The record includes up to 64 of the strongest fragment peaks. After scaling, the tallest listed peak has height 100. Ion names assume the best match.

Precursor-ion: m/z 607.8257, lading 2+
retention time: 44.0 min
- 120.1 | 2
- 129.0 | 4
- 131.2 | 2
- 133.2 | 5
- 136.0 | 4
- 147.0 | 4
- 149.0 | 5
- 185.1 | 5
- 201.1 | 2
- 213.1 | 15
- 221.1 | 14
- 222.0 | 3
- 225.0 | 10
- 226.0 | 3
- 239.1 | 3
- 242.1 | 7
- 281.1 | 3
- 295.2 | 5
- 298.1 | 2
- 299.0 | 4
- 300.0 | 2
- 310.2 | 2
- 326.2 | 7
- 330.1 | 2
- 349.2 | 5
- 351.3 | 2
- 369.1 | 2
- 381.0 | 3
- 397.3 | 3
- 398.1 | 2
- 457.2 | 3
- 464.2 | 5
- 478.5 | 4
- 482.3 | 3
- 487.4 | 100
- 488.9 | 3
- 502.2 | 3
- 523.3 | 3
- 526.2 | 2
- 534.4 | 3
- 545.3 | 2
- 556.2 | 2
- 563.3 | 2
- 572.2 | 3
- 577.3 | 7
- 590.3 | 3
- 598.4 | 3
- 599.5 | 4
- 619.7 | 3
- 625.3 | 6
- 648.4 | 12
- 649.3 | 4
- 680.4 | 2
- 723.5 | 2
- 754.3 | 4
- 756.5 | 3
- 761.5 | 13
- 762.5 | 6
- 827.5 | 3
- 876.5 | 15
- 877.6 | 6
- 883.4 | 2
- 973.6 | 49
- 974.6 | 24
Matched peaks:
147.0	y(1)
225.0	b(3)-NH3
242.1	b(3)
349.2	y(3)
464.2	y(4)
487.4	y(9)++
577.3	y(5)
648.4	y(6)
649.3	y(6) M+1
723.5	a(8)
761.5	y(7)
762.5	y(7) M+1
876.5	y(8)
877.6	y(8) M+1
973.6	y(9)
974.6	y(9) M+1
Top candidate: AGIPDLALDMAK
How sure: 99%
PTMs: none | Formula: C53H91N13O17S | Theoretical neutral mass: 1213.6377 Da | Error: -0.7 ppm | Matched intensity: 61% | Bonds covered: 8 of 11 | Source protein: CoB--CoM heterodisulfide reductase iron-sulfur subunit D (hdrD, F4BVR1) | Taxon: Methanothrix soehngenii | Precursor neutral mass: 1213.637 Da

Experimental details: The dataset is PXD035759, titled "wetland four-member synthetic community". Conditions of this sample: organism: Ruminiclostridium cellulolyticum + Desulfovibrio vulgaris + Methanospirillum hungatei + Methanosaeta concilii; strain: H10 + Hildenborough + JF-1 + GP6; material: cells (quad-culture cell pellet); medium: modified VM medium with 10 g/L cellulose. Enzyme used for proteolysis: trypsin. Spectra were recorded on LTQ Orbitrap Elite using HCD fragmentation. The fragment scans are low resolution (about ±0.5 m/z).